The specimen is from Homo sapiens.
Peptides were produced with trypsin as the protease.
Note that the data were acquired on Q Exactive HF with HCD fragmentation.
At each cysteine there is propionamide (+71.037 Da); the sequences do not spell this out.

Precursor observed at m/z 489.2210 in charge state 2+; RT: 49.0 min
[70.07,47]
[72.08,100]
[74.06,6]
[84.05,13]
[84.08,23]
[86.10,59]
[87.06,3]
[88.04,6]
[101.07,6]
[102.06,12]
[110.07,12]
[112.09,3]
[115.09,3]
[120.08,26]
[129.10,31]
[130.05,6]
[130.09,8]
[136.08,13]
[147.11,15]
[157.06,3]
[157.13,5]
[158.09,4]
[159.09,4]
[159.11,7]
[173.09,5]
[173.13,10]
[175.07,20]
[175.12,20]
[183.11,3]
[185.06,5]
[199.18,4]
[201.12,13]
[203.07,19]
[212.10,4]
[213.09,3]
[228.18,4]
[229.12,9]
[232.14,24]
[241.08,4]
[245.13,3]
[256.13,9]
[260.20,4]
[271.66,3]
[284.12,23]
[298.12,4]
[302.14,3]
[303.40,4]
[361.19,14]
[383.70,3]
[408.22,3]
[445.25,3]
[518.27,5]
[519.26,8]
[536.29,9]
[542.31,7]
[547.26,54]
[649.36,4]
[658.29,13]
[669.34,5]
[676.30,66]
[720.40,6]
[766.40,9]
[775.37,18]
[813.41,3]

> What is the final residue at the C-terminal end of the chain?
It is arginine (R).

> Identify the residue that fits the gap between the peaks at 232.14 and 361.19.
Taking the difference yields 129.05, in agreement with glutamate (E), residue mass 129.04.

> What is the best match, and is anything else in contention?
DSVEWEGR
Posterior probability: 99%

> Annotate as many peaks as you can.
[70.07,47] none
[72.08,100] imm(V)
[74.06,6] none
[84.05,13] imm(E-H2O)
[84.08,23] none
[86.10,59] none
[87.06,3] none
[88.04,6] a1
[101.07,6] none
[102.06,12] imm(E)
[110.07,12] none
[112.09,3] imm(R-NH3)
[115.09,3] none
[120.08,26] none
[129.10,31] none
[130.05,6] none
[130.09,8] none
[136.08,13] none
[147.11,15] none
[157.06,3] none
[157.13,5] none
[158.09,4] y1-NH3
[159.09,4] imm(W)
[159.11,7] none
[173.09,5] none
[173.13,10] none
[175.07,20] a2
[175.12,20] y1
[183.11,3] none
[185.06,5] b2-H2O
[199.18,4] none
[201.12,13] internal VE-CO
[203.07,19] b2
[212.10,4] none
[213.09,3] none
[228.18,4] none
[229.12,9] internal VE
[232.14,24] y2
[241.08,4] none
[245.13,3] none
[256.13,9] none
[260.20,4] none
[271.66,3] none
[284.12,23] b3-H2O
[298.12,4] none
[302.14,3] b3
[303.40,4] none
[361.19,14] y3
[383.70,3] none
[408.22,3] none
[445.25,3] none
[518.27,5] none
[519.26,8] none
[536.29,9] none
[542.31,7] none
[547.26,54] y4
[649.36,4] none
[658.29,13] y5-H2O
[669.34,5] none
[676.30,66] y5
[720.40,6] none
[766.40,9] none
[775.37,18] y6
[813.41,3] none

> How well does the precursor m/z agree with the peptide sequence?
The theoretical value, m/z 489.2198, yields a relative error of +2.5 ppm.